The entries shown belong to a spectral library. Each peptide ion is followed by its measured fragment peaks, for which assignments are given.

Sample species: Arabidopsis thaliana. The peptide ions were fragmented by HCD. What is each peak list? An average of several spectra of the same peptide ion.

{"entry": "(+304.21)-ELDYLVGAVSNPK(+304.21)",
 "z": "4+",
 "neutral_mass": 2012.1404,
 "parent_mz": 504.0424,
 "MZ": [136.075, 141.102, 143.100, 143.117, 145.104, 157.097, 183.112, 185.164, 201.184, 203.183, 205.190, 219.195, 221.193, 228.134, 274.687, 305.207, 314.681, 434.251, 451.313, 547.332, 548.367, 662.362, 797.432, 825.424, 938.508],
 "relInt": [87, 4, 5, 6, 7, 12, 8, 6, 19, 11, 5, 15, 8, 14, 35, 5, 11, 46, 35, 11, 52, 100, 11, 33, 13],
 "ann": ["immonium Y", "", "", "", "", "internal VG", "", "", "", "", "", "", "", "internal VGA", "y2²⁺", "tag ion", "", "b1", "y1", "b2", "y2", "b3", "a4", "b4", "b5"]}
Probability: 99%